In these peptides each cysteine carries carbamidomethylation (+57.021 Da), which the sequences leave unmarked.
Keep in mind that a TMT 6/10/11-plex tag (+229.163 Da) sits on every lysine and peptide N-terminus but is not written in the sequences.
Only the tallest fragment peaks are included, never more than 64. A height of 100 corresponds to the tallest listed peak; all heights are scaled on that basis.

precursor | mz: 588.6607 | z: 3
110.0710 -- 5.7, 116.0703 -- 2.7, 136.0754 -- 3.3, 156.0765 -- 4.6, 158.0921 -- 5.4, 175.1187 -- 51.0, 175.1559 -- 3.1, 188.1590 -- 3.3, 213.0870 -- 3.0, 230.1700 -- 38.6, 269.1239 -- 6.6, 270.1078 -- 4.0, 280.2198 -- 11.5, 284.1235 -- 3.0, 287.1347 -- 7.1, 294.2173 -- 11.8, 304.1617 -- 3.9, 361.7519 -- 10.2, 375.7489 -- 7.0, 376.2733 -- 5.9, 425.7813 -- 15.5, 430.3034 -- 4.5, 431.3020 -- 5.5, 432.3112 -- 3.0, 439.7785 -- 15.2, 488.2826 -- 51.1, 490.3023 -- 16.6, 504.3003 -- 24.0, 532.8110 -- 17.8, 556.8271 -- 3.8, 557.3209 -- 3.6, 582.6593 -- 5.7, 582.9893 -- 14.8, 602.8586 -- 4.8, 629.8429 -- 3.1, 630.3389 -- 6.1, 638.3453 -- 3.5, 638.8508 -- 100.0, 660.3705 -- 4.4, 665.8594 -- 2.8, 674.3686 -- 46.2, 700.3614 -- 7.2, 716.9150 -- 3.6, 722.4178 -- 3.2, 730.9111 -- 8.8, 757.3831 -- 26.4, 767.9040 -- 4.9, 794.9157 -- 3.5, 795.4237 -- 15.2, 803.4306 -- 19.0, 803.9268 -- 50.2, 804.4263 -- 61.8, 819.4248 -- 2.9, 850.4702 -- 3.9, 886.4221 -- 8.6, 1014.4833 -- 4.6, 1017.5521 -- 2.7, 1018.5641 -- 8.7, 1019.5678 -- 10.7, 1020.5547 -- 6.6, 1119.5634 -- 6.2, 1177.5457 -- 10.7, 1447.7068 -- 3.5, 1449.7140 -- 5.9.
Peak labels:
175.12 y1 +R
304.16 y2 +E
488.28 y4 +AI
700.36 y6 +PD
757.38 y7 +G
886.42 y8 +E
1014.48 y9 +Q
1177.55 y10 +Y
294.22 b1++ +K
375.75 b2++ +Y
439.78 b3++ +Q
504.30 b4++ +E
532.81 b5++ +G
638.85 b7++ +PD
674.37 b8++ +A
730.91 b9++ +I
158.09 y1-NH3
287.13 y2-NH3
629.84 b7-H2O++
630.34 b7-NH3++
665.86 b8-NH3++
582.66 p-H2O+++
582.99 p-NH3+++
213.09 internal-PD
270.11 internal-GPD
284.12 internal-EGP
136.08 imm Y
230.17 whole tag
Matches:
1. KYQEGPDAIER (secure)
Modified residues: only the fixed ones | Calculated mass: 1762.9619 Da | Mass error: -0.9 ppm | Matched intensity: 60% | Backbone bonds with an ion: 9 of 10 | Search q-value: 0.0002 | Organism: Mus musculus | Neutral mass: 1762.960 Da | Order taken from the database: P6-D7

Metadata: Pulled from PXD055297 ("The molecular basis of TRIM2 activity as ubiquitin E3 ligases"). The study covers Homo sapiens and Mus musculus. The proteins had been digested by trypsin. The data were collected using HCD fragmentation.